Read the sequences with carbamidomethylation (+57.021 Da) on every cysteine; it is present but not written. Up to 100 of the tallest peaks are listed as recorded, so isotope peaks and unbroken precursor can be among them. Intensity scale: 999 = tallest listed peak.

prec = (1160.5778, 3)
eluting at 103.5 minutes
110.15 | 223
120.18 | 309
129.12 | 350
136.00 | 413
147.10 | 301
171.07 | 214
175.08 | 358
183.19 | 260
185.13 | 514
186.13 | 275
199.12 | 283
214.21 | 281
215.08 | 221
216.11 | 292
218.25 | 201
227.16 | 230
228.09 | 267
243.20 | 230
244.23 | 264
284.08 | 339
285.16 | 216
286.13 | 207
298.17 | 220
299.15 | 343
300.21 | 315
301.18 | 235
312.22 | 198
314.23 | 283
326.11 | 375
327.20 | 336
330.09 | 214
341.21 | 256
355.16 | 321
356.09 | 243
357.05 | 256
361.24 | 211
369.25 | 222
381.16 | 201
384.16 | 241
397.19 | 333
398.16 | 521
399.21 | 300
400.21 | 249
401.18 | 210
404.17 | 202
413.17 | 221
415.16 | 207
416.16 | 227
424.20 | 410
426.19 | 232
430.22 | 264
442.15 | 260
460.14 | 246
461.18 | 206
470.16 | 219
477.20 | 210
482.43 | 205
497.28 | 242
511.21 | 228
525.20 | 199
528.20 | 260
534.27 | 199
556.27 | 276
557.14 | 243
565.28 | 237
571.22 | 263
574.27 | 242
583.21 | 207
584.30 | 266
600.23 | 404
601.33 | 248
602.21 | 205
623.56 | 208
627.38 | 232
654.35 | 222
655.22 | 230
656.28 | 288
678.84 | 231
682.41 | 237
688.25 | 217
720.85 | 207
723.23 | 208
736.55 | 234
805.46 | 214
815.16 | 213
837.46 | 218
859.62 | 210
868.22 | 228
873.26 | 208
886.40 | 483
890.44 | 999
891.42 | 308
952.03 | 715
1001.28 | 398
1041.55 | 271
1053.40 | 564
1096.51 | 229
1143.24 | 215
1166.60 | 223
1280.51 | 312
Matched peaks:
* 175.08 = y1
* 397.19 = y7(2+)
* 890.44 = y8
* 1166.60 = y10
* 1280.51 = y11
* 416.16 = b4
* 600.23 = b6
* 688.25 = b12(2+)
* 886.40 = b16(2+)
* 952.03 = b17(2+)
* 1001.28 = b18(2+)
* 228.09 = y2-H2O
* 284.08 = b3-NH3
* 470.16 = b5-NH3
* 583.21 = b6-NH3
* 1053.40 = y9 or y19(2+)
* 110.15 = imm. H
* 120.18 = imm. F
* 136.00 = imm. Y
* 891.42 = y8 13C
Candidates:
1. GQDDAIMEQHHIAPIDMVVVNLYPFAETVAR (prob. 0.90)
Elemental formula: C154H239N41O47S2
Error: +2.9 ppm
Stretches of unproven order: G1-D4, A5-I6, M7-I12, A13-D16, L22-Y23, F25-A30

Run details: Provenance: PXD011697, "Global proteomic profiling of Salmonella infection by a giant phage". The material is from Salmonella phage SPN3US. Recorded for this sample: material: cells; medium: M9CA medium with glucose. Peptides were produced with trypsin as the protease. Which instrument? Orbitrap Fusion Lumos. MS2 resolution: low (0.5 m/z tolerance).